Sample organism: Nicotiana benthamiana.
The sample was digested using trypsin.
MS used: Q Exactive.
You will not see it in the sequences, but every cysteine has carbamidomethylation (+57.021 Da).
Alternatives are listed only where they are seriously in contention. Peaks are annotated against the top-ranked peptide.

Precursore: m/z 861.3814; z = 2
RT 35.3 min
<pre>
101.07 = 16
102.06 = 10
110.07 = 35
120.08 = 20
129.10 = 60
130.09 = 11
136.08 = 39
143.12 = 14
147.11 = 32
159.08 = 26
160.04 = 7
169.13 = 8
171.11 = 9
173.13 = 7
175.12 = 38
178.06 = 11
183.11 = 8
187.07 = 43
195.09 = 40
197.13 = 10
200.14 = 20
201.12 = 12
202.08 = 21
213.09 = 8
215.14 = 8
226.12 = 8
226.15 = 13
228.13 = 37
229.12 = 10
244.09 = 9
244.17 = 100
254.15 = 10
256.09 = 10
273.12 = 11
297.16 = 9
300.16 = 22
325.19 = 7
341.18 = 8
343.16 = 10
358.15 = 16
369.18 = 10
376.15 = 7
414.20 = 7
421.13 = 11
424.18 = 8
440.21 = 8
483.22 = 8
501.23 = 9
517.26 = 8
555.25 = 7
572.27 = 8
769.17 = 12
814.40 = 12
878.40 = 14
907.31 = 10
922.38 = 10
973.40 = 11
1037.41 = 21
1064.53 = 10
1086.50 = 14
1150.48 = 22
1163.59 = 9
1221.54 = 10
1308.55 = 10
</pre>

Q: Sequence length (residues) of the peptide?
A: Peptide length = 16 residues.

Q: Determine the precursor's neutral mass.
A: 1720.748 Da, which is the difference m/z − 1.00728 multiplied by 2.

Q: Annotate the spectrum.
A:
y1 +K: 147.11
y2 +P: 244.17
y5 +SAD: 517.26
y8 +EEM(ox): 922.38
y9 +D: 1037.41
y10 +L: 1150.48
y11 +A: 1221.54
y12 +S: 1308.55
b2 +DA: 187.07
b3 +L: 300.16
b4 +N: 414.20
b5 +S: 501.23
b6 +A: 572.27
y1-H2O: 129.10
y1-NH3: 130.09
y2-H2O: 226.15
y3-H2O: 341.18
y10-CH4SO: 1086.50
b5-H2O: 483.22
b6-NH3: 555.25
a2: 159.08
internal NSA: 273.12
imm E: 102.06

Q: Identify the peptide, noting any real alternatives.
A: DALNSALDEEM(ox)SADPK
Confidence: confident, 99%

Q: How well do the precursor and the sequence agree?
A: The expected m/z is 861.3804, making the error +1.2 ppm.

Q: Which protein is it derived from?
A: Pyruvate dehydrogenase E1 component subunit beta (LOC104249392, A0A1U7YZH5, Nicotiana sylvestris), residues 45 to 60 (not unique: other genes encoding it, 6).

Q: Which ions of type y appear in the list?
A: y1, y2, y5, y8, y9, y10, y11 and y12.